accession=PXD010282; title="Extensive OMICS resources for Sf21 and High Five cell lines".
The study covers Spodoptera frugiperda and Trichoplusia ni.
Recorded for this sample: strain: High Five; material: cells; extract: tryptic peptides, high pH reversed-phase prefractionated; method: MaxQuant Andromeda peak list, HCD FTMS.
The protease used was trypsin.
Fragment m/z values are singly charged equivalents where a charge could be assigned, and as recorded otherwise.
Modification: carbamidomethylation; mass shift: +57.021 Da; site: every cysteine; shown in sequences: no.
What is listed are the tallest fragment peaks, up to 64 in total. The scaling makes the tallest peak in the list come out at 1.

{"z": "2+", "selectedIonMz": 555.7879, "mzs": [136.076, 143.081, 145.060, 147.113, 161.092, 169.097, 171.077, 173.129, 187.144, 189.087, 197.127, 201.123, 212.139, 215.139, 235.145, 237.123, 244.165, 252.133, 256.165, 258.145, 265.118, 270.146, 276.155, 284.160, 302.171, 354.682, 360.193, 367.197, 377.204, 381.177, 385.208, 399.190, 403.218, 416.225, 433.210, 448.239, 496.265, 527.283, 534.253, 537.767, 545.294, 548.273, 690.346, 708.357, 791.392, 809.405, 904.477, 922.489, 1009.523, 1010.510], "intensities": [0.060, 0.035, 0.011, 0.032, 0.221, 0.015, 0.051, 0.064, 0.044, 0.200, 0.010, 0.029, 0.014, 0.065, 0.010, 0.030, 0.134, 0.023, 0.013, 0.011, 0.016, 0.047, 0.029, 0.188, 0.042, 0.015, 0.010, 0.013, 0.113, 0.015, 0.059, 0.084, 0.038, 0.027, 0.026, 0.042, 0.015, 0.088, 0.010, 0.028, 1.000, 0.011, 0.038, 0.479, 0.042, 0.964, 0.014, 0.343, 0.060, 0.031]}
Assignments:
  136.08 imm. Y
  147.11 y1
  161.09 a2
  169.10 internal PA
  171.08 b2-H2O
  173.13 internal SI-CO
  187.14 internal IT-CO
  189.09 b2
  197.13 internal IT-H2O
  201.12 internal SI
  215.14 internal IT
  237.12 internal TY-CO
  252.13 internal PAT-H2O
  258.15 y2-H2O
  265.12 internal TY
  270.15 internal PAT
  276.16 y2
  284.16 b3-H2O
  302.17 b3
  354.68 y6++
  377.20 y3
  385.21 b4-H2O
  399.19 internal PATE
  403.22 b4
  433.21 internal TYPA
  448.24 y4
  527.28 y5-H2O
  545.29 y5
  548.27 b5-H2O
  690.35 y6-H2O
  708.36 y6
  791.39 y7-H2O
  809.41 y7
  904.48 y8-H2O
  922.49 y8
  1009.52 y9
Ranking:
* TSITYPATEK, 0.99
Elemental formula: C49H79N11O18
Precursor mass error: +0.7 ppm
Backbone bonds with an ion: 9 of 9
Protein: m7GpppX diphosphatase (LOC113505511, A0A7E5WTA2)
Position in protein: 117-126
Protein's organism: Trichoplusia ni
Residues whose order the peaks leave open: none